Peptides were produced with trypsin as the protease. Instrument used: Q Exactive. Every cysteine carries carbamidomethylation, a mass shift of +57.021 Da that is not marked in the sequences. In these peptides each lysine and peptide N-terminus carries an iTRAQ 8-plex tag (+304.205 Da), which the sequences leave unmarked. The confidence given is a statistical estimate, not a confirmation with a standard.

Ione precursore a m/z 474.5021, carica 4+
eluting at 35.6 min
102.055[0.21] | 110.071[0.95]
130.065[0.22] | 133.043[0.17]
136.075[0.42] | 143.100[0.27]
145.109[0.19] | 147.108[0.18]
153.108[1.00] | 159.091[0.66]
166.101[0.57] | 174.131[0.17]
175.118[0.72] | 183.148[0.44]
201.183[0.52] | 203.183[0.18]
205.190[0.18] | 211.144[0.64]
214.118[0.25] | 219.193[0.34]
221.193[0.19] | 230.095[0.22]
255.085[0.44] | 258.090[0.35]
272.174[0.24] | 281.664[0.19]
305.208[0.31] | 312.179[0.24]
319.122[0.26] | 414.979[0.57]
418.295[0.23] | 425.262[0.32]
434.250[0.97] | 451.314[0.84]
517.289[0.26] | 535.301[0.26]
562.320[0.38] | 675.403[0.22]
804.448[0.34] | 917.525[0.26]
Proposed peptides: {"ETPCWIEIHLHR": "confident"}
Molecular formula: C78[13C]7H131N24[15N]O22S | Explained intensity: 40% | Bond coverage: 9 of 11 | From protein: Mothers against decapentaplegic homolog (E5Q896) | Location: 515-526 | Order not shown by the fragments: P3-W5
What each peak is:
b1	434.250
H immonium	110.071
y1	175.118
W immonium	159.091
y4	562.320
y6	804.448
y3	425.262
b2	535.301
b2-H2O	517.289
y7	917.525
y2	312.179
y5	675.403
E immonium	102.055
y4^2	281.664
C(cam) immonium	133.043